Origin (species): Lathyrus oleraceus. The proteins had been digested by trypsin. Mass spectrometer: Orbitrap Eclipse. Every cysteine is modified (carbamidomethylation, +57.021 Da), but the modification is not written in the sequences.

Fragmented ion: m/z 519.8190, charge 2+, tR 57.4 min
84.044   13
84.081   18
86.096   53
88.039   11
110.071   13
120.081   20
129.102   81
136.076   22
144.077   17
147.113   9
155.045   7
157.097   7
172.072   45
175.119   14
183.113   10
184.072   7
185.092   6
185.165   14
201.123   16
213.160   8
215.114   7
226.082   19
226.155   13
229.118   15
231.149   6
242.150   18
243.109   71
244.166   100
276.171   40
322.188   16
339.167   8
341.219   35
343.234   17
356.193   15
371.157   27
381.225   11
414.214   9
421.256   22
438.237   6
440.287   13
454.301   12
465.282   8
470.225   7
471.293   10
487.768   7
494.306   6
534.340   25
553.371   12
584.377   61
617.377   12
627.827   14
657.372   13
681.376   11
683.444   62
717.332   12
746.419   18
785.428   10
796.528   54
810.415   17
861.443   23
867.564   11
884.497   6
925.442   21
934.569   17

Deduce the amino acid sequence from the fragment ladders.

The precursor at m/z 519.8190, charge 2+, has a neutral mass of 1037.623 Da.

For the y series, read from the C-terminus and start from water plus a proton (19.018):
y1 147.113: +128.095 = K
y2 244.166: +97.053 = P
y3 343.234: +99.068 = V
y4 471.293: +128.059 = Q
y5 584.377: +113.084 = L/I
y6 683.444: +99.067 = V
y7 796.528: +113.084 = L/I
y8 867.564: +71.036 = A
Step from the last y ion to MH+: 171.07 = possibly G + N (order not shown)

b series, N-terminal end first, starting from the mass of a proton (1.007):
b2 172.072: +171.065 = possibly G + N (order not shown)
b3 243.109: +71.037 = A
b4 356.193: +113.084 = L/I

Partial sequence: <gap 171.065>ALVLQVPK. Mass does not tell L from I, so L stands for either.

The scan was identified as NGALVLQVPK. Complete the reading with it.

171.065: NG, 171.064 by calculation
Its calculated mass is 1037.623 Da, and the precursor gives 1037.623.

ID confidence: 99%
Explained peaks:
y1 147.113
y2 244.166
y3 343.234
y4 471.293
y5 584.377
y6 683.444
y7 796.528
y8 867.564
b2 172.072
b3 243.109
b4 356.193
y1-H2O 129.102
y2-H2O 226.155
b2-NH3 155.045
b3-NH3 226.082
b4-NH3 339.167
b5-NH3 438.237
a2 144.077
a3 215.114
internal-LV-CO 185.165
internal-LV 213.160
internal-LQ 242.150
internal-VLQ 341.219
internal-VLQV 440.287
internal-LVLQ 454.301
imm. Q-NH3 84.044
imm. K-NH3 84.081
imm. L/I 86.096
Likely co-fragmented peptide: LDEM[+15.9949]IVFR (2+), giving y1 175.119, b2 229.118, y2 322.188, y3 421.256, y4 534.340, y5 681.376, y6 810.415, y7 925.442